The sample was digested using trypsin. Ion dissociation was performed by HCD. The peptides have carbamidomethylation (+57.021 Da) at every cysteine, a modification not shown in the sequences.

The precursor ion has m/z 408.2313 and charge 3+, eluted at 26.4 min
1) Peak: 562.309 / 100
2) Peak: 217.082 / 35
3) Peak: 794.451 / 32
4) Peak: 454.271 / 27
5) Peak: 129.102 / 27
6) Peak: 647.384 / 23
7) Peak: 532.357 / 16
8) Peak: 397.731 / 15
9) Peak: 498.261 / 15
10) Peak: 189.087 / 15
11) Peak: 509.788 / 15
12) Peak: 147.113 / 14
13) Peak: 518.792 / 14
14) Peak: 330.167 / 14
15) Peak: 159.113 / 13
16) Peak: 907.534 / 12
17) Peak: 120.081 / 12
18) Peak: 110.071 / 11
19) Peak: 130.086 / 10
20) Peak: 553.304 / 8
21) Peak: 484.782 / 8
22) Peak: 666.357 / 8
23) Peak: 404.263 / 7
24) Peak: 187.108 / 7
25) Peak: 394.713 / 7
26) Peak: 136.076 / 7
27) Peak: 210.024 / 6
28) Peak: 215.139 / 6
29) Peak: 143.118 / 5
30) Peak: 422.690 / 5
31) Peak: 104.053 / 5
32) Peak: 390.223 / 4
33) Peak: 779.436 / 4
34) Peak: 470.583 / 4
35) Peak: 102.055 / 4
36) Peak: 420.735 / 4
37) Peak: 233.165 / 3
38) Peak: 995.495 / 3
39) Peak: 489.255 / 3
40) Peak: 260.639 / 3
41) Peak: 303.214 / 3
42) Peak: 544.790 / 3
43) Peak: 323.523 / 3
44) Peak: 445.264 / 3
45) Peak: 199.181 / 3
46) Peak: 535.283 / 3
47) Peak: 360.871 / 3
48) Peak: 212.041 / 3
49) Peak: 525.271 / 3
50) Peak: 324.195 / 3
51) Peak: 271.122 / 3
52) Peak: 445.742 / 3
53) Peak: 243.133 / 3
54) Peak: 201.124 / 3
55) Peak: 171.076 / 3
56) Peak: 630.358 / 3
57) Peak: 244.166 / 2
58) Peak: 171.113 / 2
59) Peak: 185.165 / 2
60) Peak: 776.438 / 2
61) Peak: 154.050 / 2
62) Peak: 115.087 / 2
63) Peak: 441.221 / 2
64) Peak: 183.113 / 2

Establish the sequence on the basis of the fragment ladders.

The neutral mass calculated from the precursor m/z 408.2313 and charge 3+ is 1221.672 Da.

y series, C-terminal end first, starting from the mass of water plus a proton (19.018):
y1 147.113: +128.095 = K
y2 303.214: +156.101 = R
y3 404.263: +101.049 = T
y4 532.357: +128.094 = K
y5 647.384: +115.027 = D
y6 794.451: +147.067 = F
y7 907.534: +113.083 = L/I
Step from the last y ion to MH+: 315.15 = a stretch that the mass alone does not identify

So far the sequence reads (315.15 Da)LFDKTRK, with masses in place of the unread parts. Read L as L or I.

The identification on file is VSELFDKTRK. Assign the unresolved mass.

VSE weighs 315.143, for the gap of 315.15.
Calculated mass 1221.672 Da; observed 1221.672 Da.

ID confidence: almost certain
Peak annotations: 147.113 y1; 303.214 y2; 404.263 y3; 532.357 y4; 647.384 y5; 324.195 y5²⁺; 794.451 y6; 397.731 y6²⁺; 907.534 y7; 454.271 y7²⁺; 518.792 y8²⁺; 562.309 y9²⁺; 187.108 b2; 129.102 y1-H2O; 130.086 y1-NH3; 630.358 y5-NH3; 776.438 y6-H2O; 445.264 y7-H2O²⁺; 509.788 y8-H2O²⁺; 553.304 y9-H2O²⁺; 159.113 a2; 189.087 internal SE-CO; 215.139 internal EL-CO; 217.082 internal SE; 243.133 internal EL; 330.167 internal SEL; 102.055 imm. E; 120.081 imm. F